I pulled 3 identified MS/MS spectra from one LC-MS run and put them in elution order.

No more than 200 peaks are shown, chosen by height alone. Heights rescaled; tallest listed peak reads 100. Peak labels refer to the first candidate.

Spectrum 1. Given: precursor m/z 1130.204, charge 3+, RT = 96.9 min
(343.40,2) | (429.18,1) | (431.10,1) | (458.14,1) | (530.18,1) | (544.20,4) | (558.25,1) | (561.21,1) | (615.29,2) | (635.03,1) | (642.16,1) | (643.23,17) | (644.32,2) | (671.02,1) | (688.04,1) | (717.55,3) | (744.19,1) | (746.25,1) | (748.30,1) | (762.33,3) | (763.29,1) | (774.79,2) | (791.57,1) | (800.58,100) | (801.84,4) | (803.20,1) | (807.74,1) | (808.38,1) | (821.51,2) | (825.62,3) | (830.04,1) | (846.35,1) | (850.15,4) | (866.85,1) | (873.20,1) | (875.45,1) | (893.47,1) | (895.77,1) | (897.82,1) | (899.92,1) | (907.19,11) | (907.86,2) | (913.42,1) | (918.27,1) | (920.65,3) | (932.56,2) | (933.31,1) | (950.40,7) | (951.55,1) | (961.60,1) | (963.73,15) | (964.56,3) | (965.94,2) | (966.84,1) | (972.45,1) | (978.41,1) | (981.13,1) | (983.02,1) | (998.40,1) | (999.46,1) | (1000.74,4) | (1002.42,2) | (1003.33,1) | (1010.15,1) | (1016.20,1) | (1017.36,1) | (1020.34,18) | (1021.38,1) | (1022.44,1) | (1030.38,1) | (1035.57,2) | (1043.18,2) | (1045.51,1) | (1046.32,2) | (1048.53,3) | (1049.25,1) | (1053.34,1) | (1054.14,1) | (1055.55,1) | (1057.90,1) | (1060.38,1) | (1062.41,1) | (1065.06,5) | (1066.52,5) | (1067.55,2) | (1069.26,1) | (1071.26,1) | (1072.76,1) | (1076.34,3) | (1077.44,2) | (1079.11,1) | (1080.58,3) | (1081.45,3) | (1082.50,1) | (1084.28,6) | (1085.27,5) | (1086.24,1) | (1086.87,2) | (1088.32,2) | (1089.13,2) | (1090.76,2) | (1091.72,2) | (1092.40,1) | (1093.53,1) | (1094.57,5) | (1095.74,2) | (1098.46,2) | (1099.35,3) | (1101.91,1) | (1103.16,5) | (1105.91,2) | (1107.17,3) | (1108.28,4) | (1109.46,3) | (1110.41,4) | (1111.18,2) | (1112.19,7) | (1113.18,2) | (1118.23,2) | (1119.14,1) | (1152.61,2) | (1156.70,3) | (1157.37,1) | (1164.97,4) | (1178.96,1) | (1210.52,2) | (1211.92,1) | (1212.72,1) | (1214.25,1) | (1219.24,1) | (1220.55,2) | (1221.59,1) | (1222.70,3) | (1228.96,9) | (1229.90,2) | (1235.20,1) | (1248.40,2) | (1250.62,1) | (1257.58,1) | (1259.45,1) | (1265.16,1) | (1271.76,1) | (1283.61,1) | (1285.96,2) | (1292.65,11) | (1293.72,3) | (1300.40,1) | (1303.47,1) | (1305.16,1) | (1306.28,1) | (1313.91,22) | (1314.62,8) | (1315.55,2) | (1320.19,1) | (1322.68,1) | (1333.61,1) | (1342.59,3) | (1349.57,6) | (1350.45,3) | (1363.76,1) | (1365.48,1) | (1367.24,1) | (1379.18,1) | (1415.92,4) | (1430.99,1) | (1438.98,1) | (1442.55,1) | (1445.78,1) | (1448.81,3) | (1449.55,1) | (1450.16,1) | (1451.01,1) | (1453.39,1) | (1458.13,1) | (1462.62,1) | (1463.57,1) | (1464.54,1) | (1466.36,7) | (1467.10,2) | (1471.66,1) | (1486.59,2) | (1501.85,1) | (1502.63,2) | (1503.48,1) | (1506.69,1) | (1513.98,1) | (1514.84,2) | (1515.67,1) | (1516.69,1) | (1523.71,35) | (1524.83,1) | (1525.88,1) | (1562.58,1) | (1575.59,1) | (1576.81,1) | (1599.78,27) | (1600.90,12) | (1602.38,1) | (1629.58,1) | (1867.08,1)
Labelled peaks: 762.33 y7, 1220.55 y11, 1156.70 y18^2, 1076.34 b8, 717.55 b9^2, 825.62 b11^2, 907.19 b12^2, 963.73 b13^2, 1020.34 b14^2, 1228.96 b17^2, 1313.91 b19^2, 1466.36 b22^2, 763.29 y7 M+1, 1077.44 b8 M+1, 1221.59 y11 M+1
Putative peptide: [+229.1629]-SEDEEDAAK[+229.1629]DTYIIEC[+57.0215]QGIGM[+15.9949]TNPNL at M+1
Confidence in the match: 98%
Other candidates: nothing close
Modifications: a TMT 6/10/11-plex tag on the N-terminus, a TMT 6/10/11-plex tag on K9, carbamidomethylation on C16 and oxidation on M21; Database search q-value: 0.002

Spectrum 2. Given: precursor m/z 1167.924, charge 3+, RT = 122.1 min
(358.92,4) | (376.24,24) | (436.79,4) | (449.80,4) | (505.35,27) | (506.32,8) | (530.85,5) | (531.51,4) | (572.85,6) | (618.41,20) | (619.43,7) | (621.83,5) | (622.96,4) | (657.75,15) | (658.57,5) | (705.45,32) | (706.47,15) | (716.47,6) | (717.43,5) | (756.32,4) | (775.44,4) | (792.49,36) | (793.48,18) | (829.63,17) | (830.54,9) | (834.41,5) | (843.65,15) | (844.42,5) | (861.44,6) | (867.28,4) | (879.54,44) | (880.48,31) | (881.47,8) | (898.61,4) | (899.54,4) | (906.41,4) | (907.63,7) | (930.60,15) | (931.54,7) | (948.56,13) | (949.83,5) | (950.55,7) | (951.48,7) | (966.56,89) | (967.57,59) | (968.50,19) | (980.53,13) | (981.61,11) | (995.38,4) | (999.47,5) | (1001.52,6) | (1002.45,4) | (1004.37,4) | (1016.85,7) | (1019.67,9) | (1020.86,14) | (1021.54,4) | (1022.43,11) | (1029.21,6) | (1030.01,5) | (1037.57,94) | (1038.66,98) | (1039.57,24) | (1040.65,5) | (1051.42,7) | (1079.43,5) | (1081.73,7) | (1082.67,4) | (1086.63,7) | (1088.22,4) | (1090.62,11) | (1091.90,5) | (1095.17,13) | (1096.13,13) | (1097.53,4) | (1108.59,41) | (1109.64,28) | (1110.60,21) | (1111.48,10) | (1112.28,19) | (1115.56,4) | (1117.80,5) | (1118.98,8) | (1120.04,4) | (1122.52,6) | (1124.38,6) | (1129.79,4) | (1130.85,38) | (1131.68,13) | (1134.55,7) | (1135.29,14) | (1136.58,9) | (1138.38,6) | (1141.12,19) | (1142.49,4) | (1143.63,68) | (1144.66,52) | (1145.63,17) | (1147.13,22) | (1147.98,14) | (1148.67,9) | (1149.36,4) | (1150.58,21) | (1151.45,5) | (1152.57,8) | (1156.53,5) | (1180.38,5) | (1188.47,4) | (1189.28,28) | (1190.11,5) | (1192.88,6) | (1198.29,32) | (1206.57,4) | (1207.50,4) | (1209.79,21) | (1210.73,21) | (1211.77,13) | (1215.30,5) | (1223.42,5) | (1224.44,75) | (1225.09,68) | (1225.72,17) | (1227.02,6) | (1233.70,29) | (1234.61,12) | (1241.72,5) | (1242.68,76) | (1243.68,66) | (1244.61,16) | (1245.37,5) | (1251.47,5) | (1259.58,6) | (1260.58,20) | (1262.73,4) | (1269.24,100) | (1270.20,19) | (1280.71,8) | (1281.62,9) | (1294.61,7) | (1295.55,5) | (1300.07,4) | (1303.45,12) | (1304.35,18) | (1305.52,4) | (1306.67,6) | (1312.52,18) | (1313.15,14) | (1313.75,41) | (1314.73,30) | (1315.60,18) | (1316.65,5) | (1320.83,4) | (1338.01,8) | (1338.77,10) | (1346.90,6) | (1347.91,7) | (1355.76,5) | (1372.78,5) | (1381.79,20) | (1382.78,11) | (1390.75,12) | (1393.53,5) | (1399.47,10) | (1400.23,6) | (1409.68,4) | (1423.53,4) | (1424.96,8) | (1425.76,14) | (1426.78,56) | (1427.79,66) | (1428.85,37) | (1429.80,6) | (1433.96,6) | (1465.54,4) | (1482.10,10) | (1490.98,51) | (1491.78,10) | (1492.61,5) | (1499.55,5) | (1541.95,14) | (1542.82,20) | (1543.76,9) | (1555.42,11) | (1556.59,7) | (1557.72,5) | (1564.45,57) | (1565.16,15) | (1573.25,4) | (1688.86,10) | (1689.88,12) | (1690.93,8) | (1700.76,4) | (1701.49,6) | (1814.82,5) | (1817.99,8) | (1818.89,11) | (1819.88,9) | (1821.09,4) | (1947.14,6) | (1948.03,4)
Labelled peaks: 376.24 y1, 505.35 y2, 618.41 y3, 705.45 y4, 792.49 y5, 879.54 y6, 966.56 y7, 1037.57 y8, 1108.59 y9, 1209.79 y10, 1280.71 y11, 1427.79 y12, 907.63 y15^2, 1038.66 y17^2, 1095.17 y18^2, 1130.85 y19^2, 716.47 b2, 829.63 b3, 980.53 b4, 1143.63 b5, 1242.68 b6, 1313.75 b7, 1426.78 b8, 1541.95 b9, 1688.86 b10, 1817.99 b11, 1147.13 b15^2, 1355.76 b20^2, 1399.47 b21^2, 775.44 y5-NH3, 948.56 y7-H2O, 1090.62 y9-H2O, 1262.73 y11-H2O, 506.32 y2 M+1, 619.43 y3 M+1, 706.47 y4 M+1, 793.48 y5 M+1, 830.54 b3 M+1, 880.48 y6 M+1, 967.57 y7 M+1, 1109.64 y9 M+1, 1144.66 b5 M+1, 1243.68 b6 M+1, 1314.73 b7 M+1, 1428.85 y12 M+1, 1689.88 b10 M+1
Putative peptide: [+229.1629]-EK[+229.1629]LC[+47.9847]YVALDFEQEM[+15.9949]ATAASSSSLEK[+229.1629]
Confidence in the match: 85%
Other candidates: nothing close
Modifications: a TMT 6/10/11-plex tag on the N-terminus, a TMT 6/10/11-plex tag on K2, trioxidation on C4, oxidation on M14 and a TMT 6/10/11-plex tag on K25; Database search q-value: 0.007

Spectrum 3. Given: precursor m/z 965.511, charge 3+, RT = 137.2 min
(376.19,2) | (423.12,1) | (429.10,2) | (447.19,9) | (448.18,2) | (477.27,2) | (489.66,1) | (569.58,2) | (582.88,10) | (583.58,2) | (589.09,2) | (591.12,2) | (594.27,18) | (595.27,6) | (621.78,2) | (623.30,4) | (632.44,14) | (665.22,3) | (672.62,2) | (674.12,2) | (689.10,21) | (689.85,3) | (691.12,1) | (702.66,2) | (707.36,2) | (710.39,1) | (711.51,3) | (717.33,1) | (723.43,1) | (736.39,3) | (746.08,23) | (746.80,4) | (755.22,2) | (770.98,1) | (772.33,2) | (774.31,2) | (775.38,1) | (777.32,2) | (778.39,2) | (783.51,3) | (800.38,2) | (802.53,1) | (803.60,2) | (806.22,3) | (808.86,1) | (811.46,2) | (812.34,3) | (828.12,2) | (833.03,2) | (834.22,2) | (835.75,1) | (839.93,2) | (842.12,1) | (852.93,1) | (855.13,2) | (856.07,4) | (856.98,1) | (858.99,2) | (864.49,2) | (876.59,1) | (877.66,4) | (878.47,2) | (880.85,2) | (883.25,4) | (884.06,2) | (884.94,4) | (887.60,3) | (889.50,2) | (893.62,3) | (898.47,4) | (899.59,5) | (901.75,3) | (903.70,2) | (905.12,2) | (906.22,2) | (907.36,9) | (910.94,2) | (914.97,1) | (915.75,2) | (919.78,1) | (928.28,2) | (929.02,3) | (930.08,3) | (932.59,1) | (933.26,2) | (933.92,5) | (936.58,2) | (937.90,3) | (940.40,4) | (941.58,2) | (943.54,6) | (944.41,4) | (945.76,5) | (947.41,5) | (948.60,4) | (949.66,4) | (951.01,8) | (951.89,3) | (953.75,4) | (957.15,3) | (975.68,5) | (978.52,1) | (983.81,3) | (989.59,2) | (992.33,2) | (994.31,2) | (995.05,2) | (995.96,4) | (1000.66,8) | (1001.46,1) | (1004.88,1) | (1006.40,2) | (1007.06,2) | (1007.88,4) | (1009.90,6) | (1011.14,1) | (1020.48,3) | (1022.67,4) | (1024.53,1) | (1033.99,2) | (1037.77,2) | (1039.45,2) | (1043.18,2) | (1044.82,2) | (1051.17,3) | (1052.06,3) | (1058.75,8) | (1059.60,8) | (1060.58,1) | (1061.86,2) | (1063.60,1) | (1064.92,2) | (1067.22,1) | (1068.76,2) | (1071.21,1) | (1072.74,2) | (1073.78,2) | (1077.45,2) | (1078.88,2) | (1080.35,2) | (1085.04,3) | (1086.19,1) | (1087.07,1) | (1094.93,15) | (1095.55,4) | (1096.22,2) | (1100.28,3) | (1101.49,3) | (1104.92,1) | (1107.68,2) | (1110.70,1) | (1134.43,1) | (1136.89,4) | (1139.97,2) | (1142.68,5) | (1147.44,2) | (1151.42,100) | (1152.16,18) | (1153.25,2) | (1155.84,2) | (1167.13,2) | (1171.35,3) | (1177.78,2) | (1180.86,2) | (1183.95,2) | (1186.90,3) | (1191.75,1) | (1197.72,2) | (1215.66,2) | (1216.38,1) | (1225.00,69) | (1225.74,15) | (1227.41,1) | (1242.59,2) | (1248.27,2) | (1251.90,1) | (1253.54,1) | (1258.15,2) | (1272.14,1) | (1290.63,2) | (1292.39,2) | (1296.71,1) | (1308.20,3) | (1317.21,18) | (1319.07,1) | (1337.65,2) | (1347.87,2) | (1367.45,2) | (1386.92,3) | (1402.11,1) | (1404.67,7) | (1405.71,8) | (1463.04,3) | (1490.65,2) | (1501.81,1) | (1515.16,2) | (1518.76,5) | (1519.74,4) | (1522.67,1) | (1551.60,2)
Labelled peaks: 447.19 y4, 594.27 y5, 1404.67 y13, 1518.76 y14, 736.39 b5, 1107.68 b8, 582.88 b9^2, 632.44 b10^2, 689.10 b11^2, 746.08 b12^2, 1094.93 b19^2, 1151.42 b20^2, 1225.00 b21^2, 1317.21 b23^2, 951.01 b16-H2O^2, 1000.66 b17-H2O^2, 448.18 y4 M+1, 595.27 y5 M+1, 1405.71 y13 M+1, 1519.74 y14 M+1
Putative peptide: [+229.1629]-QHAAVLEEGVLNPETTVVAIFPSPM[+15.9949]
Confidence in the match: 98%
Other candidates: nothing close
Modifications: a TMT 6/10/11-plex tag on the N-terminus and oxidation on M25; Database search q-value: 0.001; Cleavage: one end was not made by the enzyme

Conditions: Sample: Homo sapiens. Conditions of this sample: fraction: 5. The peptides come from proteins digested with trypsin. Acquired on Orbitrap Fusion Lumos with CID. Fragment masses are of low resolution, good to about 0.5 m/z.